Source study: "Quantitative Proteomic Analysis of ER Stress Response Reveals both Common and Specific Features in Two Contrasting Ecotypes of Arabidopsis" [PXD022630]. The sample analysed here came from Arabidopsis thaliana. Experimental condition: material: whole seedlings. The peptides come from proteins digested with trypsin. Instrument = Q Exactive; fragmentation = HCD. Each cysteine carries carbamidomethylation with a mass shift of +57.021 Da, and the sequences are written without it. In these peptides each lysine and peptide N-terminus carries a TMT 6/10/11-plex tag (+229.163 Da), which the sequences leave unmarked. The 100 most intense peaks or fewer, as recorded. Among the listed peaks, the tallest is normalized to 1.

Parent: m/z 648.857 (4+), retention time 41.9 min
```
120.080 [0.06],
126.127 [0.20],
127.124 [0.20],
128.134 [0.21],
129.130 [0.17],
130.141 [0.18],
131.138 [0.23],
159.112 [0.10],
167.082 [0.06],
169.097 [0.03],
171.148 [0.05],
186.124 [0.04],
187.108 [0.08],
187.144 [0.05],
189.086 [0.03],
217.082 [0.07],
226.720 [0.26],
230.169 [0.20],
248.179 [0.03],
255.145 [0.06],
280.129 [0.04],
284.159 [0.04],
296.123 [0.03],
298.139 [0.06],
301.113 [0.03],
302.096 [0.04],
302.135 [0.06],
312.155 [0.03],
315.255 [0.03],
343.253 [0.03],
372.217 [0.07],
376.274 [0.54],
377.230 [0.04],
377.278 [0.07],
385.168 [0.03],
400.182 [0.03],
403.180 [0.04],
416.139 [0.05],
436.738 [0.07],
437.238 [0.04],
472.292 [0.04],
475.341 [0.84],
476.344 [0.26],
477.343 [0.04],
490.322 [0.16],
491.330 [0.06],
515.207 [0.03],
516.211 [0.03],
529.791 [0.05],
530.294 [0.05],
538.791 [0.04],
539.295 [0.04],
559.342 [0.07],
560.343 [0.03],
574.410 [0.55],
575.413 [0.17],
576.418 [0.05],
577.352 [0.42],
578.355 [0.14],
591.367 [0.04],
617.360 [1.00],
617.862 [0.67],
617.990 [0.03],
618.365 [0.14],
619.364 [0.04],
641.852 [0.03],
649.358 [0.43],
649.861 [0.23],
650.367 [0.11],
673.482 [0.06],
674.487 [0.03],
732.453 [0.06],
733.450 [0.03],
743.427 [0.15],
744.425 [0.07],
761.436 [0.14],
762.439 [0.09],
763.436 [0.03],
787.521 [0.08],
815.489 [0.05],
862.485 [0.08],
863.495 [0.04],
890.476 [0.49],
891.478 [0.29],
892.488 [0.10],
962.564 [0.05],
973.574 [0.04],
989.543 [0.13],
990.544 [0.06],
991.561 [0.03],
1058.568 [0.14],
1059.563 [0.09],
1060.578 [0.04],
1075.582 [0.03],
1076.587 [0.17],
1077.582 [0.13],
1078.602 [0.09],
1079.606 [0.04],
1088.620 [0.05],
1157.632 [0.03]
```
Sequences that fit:
- FLSPSEVSVDTIDGENVVVK - 99%
PTMs: only the fixed ones
Bonds covered: 14 of 19
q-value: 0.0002
Precursor neutral mass: 2591.399 Da
Stretches of unproven order: P4-S5, V9-I12, G14-E15
Fragment ions:
- y(1), 376.274
- y(2), 475.341
- y(3), 574.410
- y(4), 673.482
- y(5), 787.521
- y(7), 973.574
- y(8), 1088.620
- b(1), 377.230
- b(2), 490.322
- b(3), 577.352
- b(5), 761.436
- b(6), 890.476
- b(7), 989.543
- b(8), 1076.587
- b(3)-H2O, 559.342
- b(5)-H2O, 743.427
- b(8)-H2O, 1058.568
- b(9)-H2O, 1157.632
- a(5), 733.450
- a(6), 862.485
- VS-CO internal, 159.112
- VS-H2O internal, 169.097
- VS internal, 187.108
- SE-CO internal, 189.086
- SE internal, 217.082
- GEN internal, 301.113
- DGE internal, 302.096
- SVD internal, 302.135
- GENV internal, 400.182
- SEVS internal, 403.180
- DGEN internal, 416.139
- immonium F, 120.080
- intact tag, 230.169
- reporter ion, 126.127
- reporter ion, 127.124
- reporter ion, 128.134
- reporter ion, 129.130
- reporter ion, 130.141
- reporter ion, 131.138
- y(1) 13C, 377.278
- y(2) 13C, 476.344
- y(2) 13C2, 477.343
- b(2) 13C, 491.330
- b(3)-H2O 13C, 560.343
- y(3) 13C, 575.413
- y(3) 13C2, 576.418
- b(3) 13C, 578.355
- y(4) 13C, 674.487
- b(5)-H2O 13C, 744.425
- b(5) 13C, 762.439
- b(5) 13C2, 763.436
- a(6) 13C, 863.495
- b(6) 13C, 891.478
- b(6) 13C2, 892.488
- b(7) 13C, 990.544
- b(7) 13C2, 991.561
- b(8)-H2O 13C, 1059.563
- b(8)-H2O 13C2, 1060.578
- b(8) 13C, 1077.582
- b(8) 13C2, 1078.602
- b(8) 13C3, 1079.606